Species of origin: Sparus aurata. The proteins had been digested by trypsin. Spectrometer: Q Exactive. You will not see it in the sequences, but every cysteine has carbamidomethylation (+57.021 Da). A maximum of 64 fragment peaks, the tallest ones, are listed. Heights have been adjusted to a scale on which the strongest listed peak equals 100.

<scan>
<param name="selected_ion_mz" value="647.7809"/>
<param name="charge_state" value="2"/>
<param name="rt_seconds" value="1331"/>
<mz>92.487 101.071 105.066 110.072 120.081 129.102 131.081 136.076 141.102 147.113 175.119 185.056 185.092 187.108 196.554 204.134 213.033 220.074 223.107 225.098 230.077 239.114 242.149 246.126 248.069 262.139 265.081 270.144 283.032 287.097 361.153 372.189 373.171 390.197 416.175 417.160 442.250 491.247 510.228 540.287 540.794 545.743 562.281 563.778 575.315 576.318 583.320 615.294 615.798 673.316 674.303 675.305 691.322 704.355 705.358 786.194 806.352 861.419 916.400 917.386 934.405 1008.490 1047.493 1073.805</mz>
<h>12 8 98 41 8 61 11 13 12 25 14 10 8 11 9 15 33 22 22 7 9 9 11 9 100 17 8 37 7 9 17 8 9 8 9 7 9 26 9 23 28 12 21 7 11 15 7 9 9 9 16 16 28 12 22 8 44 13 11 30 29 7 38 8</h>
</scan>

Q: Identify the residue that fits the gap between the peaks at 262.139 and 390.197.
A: Gap 128.058: glutamine (Q), residue mass 128.059.

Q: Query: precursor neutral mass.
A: 1293.547 Da [(m/z − 1.00728) × 2].

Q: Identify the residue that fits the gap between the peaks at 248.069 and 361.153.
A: They sit 113.084 apart, and that matches leucine or isoleucine (L/I) (residue mass 113.084).

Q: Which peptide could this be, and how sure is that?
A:
- SCLQDEATQDK - confident

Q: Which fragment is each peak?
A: 101.07: imm Q, 129.10: y1-H2O, 147.11: y1, 220.07: a2, 248.07: b2, 262.14: y2, 361.15: b3, 372.19: y3-H2O, 373.17: y3-NH3, 390.20: y3, 416.18: internal ATQD, 417.16: internal DEAT, 491.25: y4, 562.28: y5, 673.32: y6-H2O, 674.30: y6-NH3, 691.32: y6, 806.35: y7, 916.40: y8-H2O, 917.39: y8-NH3, 934.41: y8, 1047.49: y9